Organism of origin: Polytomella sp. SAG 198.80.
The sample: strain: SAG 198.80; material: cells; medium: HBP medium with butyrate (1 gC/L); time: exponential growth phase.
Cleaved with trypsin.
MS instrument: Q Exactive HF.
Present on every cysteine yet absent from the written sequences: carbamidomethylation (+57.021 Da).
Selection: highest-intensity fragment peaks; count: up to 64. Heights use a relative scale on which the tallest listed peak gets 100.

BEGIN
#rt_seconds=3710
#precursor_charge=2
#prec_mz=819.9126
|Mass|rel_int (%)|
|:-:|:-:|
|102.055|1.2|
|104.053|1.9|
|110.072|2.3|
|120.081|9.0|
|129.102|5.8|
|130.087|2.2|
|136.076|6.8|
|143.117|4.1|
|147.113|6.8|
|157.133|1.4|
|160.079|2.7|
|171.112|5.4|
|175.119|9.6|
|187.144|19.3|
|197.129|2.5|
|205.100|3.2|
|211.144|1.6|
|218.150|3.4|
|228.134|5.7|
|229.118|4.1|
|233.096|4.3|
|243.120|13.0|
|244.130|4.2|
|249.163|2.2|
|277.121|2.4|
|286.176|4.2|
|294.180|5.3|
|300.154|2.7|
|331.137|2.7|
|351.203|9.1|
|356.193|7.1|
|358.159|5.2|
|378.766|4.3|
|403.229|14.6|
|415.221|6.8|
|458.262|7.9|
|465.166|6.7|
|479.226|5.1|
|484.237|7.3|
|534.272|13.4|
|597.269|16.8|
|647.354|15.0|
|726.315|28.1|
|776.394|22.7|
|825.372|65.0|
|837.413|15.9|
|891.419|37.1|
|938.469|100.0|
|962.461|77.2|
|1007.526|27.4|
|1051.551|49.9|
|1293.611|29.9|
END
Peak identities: 102.055 [immonium E]; 104.053 [immonium M]; 120.081 [immonium F]; 129.102 [y1-H2O]; 130.087 [y1-NH3]; 147.113 [y1]; 205.100 [a2]; 228.134 [internal LN]; 229.118 [internal VE]; 233.096 [b2]; 294.180 [y2]; 351.203 [y3]; 356.193 [internal LNQ]; 597.269 [y5]; 726.315 [y6]; 825.372 [y7]; 938.469 [y8]; 1051.551 [y9]
Candidates, best first:
1. MTLNQLLVEMDGFK - 99%
PTMs: none | Calculated monoisotopic mass: 1637.8157 Da | Intensity explained: 46% | Cleavages seen: 9 of 13 | Protein match: AAA+ ATPase domain-containing protein (PPAR00522_LOCUS11629, A0A7S0V2B2) | Position in protein: 383-396 | Order taken from the database: M1-T2, L3-Q5, M10-D11